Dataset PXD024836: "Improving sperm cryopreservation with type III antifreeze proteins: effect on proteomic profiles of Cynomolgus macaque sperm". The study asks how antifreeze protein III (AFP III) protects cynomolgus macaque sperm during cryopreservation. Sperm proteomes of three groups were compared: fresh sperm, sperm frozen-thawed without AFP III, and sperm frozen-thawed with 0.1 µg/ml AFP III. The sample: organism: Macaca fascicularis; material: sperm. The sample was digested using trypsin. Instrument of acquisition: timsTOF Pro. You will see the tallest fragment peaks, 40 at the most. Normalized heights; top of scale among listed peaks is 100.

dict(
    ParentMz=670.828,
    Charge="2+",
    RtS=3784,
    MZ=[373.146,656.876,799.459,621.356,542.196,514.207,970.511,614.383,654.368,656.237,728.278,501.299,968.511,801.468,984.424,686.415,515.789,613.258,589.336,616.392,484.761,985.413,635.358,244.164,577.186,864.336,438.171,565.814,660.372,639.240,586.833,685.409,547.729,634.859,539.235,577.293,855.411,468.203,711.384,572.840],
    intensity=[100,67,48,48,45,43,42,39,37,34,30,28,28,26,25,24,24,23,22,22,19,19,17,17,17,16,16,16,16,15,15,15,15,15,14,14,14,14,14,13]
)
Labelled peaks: none
ID: unidentified
Observed mass: 1339.641 Da